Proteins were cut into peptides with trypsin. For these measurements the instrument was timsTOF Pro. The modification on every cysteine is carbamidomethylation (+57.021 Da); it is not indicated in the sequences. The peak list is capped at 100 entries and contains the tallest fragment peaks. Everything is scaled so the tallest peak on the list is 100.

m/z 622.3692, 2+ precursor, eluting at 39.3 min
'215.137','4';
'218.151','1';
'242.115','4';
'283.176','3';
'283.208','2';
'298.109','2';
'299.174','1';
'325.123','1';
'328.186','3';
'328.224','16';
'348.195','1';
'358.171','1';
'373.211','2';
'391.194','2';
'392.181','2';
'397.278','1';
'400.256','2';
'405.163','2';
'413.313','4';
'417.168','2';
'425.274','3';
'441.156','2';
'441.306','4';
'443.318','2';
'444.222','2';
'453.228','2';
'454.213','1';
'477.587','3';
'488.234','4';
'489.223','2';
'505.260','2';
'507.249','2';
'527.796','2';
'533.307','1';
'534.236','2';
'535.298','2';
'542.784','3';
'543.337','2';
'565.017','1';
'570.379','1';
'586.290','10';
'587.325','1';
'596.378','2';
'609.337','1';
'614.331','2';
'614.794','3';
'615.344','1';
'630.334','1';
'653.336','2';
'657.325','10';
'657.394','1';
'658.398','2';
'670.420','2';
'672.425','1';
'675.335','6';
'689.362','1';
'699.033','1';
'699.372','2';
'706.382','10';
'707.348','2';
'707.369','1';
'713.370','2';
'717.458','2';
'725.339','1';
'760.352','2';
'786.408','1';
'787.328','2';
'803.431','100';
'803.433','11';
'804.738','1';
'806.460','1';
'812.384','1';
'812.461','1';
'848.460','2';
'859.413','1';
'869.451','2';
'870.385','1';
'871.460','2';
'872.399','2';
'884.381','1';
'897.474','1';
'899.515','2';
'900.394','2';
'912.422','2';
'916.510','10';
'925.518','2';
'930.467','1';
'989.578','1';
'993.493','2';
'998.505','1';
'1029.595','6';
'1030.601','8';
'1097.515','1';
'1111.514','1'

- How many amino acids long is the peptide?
  Residue count: 11.

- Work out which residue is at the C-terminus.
  It is lysine (K).

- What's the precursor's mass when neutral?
  Evaluating 2 × (m/z − 1.00728) gives 1242.724 Da.

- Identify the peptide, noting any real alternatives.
  - TLLIPPYEVAK: confident

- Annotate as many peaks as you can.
  803.43 -> y7; 328.22 -> b3; 706.38 -> y6; 657.33 -> internal PPYEVA; 586.29 -> internal PPYEV; 916.51 -> y8; 1029.60 -> y9; 413.31 -> a4; 215.14 -> b2; 441.31 -> b4; 392.18 -> internal YEV; 786.41 -> y7-17; 689.36 -> y6-17; 218.15 -> y2

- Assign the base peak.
  What appears at m/z 803.431 is y7, namely the last 7 residues (PPYEVAK), charge 1+.

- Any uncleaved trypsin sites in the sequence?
  None present.